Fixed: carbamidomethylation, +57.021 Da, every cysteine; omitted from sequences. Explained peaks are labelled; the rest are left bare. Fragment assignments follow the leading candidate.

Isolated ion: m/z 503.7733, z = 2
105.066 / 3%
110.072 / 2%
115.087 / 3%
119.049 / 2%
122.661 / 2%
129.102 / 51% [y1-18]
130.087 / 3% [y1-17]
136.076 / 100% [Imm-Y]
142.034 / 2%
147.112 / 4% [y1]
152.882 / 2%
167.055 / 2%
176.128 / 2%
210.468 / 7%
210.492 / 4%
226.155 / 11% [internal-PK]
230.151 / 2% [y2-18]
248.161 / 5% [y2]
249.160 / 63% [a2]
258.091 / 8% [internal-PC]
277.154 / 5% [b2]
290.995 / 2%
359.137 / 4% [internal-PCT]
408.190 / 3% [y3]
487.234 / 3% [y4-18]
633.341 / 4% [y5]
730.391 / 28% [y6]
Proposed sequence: YIPKPCTK (prob. 0.99)
Modifications: only the fixed ones | Matched intensity: 90% | Protein: Chaperone protein DnaJ (dnaJ, Q0K758) | Residues: 202-209 | Observed mass: 1005.532 Da

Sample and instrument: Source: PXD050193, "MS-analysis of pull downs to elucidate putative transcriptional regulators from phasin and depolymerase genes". The sample originates from Cupriavidus necator H16. Sample conditions: strain: Re2058/pCB113 (derived from H16); material: promoter pull-down eluate from crude protein extract; medium: mineral salts medium with canola oil and urea; treatment: promoter DNA pull-down. The proteins had been digested by trypsin. Instrument: Q Exactive HF. The software merged each recognised isotope cluster into one peak at charge 1.